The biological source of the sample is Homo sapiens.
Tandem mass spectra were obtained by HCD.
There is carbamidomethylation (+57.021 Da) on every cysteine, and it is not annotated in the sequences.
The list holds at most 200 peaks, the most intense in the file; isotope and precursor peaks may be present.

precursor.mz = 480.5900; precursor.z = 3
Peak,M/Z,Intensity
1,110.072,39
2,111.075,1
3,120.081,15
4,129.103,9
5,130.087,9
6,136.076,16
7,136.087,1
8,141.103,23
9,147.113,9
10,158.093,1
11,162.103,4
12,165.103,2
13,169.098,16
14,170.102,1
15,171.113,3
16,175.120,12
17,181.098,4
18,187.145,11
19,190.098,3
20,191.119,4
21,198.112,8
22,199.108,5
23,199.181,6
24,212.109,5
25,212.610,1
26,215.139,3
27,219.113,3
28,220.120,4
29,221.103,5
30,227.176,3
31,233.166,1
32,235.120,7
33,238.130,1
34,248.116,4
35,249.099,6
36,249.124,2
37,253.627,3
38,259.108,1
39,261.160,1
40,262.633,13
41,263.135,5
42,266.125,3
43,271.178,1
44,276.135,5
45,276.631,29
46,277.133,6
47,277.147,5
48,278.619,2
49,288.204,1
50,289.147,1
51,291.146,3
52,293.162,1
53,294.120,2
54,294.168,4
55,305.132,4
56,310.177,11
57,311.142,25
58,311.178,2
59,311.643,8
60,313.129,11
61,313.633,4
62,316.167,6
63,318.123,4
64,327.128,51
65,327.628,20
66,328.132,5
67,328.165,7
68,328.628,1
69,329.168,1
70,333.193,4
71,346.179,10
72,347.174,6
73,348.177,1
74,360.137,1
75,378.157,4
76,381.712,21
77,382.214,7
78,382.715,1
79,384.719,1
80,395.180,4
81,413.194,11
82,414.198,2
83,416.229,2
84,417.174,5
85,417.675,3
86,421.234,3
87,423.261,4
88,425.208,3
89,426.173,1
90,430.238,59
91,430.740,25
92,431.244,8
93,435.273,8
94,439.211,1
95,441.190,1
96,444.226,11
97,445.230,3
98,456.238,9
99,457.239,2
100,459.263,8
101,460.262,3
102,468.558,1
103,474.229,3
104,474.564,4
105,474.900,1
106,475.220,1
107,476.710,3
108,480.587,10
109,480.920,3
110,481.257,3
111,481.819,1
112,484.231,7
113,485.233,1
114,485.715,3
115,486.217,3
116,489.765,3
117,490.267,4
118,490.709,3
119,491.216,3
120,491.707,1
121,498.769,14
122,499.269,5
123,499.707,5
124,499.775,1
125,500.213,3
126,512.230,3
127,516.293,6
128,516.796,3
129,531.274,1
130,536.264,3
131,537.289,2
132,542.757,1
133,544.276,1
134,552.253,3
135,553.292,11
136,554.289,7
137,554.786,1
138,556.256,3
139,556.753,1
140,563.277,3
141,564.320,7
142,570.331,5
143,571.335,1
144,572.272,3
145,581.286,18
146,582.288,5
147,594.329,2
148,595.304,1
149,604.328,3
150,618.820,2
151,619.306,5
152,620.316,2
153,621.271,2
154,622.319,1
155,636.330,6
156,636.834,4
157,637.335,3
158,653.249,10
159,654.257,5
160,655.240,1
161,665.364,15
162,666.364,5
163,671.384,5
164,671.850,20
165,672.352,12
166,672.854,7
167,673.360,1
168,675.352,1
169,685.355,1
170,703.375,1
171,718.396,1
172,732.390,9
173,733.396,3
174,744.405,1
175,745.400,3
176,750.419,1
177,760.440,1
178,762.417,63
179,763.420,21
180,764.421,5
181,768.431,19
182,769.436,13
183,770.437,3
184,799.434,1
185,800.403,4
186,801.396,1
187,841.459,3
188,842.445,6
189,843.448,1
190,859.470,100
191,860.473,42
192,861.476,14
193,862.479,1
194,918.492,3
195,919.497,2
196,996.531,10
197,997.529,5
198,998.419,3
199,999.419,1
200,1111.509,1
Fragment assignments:
immonium H	110.072
immonium H M+1	111.075
immonium F	120.081
a2	141.103
y1-NH3	158.093
b2	169.098
b2 M+1	170.102
int PT-CO	171.113
y1	175.120
int PT-H2O	181.098
int AF-CO	191.119
int PT	199.108
int AF	219.113
int FI-CO	233.166
int HP	235.120
int QH-CO	238.130
int FI	261.160
int QH	266.125
y2-NH3	271.178
int FQ	276.135
y2	288.204
b5^2+	291.146
b3	316.167
int AFQ	347.174
int AFQ M+1	348.177
y6^2+	381.712
y6^2+ M+1	382.214
y6^2+ M+2	382.715
int FQH	413.194
int FQH M+1	414.198
a4	416.229
y7-H2O^2+	421.234
y7^2+	430.238
y7^2+ M+1	430.740
y7^2+ M+2	431.244
y3	435.273
b4	444.226
b4 M+1	445.230
int PTEF	475.220
precursor^3+	480.587
precursor^3+ M+1	480.920
precursor^3+ M+2	481.257
int AFQH	484.231
int AFQH M+1	485.233
y8-H2O^2+	489.765
y8^2+	498.769
y8^2+ M+1	499.269
y8^2+ M+2	499.775
a5	553.292
b5-H2O	563.277
y4	564.320
int PPTEF	572.272
b5	581.286
b5 M+1	582.288
y10^2+	636.330
y10^2+ M+1	636.834
y10^2+ M+2	637.335
y5	665.364
y5 M+1	666.364
y11^2+	671.850
y11^2+ M+1	672.352
y11^2+ M+2	672.854
y11^2+ M+3	673.360
int PPTEFI	685.355
y6-H2O	744.405
y6	762.417
y6 M+1	763.420
y6 M+2	764.421
y7-H2O	841.459
y7-NH3	842.445
y7-NH3 M+1	843.448
y7	859.470
y7 M+1	860.473
y7 M+2	861.476
y7 M+3	862.479
y8	996.531
y8 M+1	997.529
Putative peptide: PAFQHPPTEFIR 0.90
Explained intensity: 56%
Cleavages seen: 11 of 11
Protein: Clusterin (CLU, P10909)
Species: Homo sapiens
Neutral mass: 1438.748 Da
Order not fixed by the main ion series: none